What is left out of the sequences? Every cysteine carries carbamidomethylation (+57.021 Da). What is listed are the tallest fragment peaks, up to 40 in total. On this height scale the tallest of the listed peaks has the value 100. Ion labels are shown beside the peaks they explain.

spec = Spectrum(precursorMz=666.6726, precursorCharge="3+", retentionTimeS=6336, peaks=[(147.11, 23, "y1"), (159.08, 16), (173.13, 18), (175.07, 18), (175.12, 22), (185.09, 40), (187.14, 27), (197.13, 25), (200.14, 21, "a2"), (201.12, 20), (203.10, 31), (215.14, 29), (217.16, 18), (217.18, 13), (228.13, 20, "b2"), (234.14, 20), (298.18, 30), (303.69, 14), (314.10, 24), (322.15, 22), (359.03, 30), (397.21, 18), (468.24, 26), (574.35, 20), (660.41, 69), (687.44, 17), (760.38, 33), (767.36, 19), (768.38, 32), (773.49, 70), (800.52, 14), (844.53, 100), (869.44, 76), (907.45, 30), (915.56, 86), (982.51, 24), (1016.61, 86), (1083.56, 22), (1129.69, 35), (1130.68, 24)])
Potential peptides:
  NILVAIDGSYESELAFEK [possible, 60%]

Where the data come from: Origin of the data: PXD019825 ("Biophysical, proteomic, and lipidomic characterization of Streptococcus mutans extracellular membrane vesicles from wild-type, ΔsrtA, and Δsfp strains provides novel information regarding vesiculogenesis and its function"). Sample source (organism): Streptococcus mutans serotype C. Conditions of this sample: material: cytoplasmic membrane; medium: Terleckyj defined medium; genotype: wild type. The sample was digested using trypsin. Recorded on Q Exactive HF.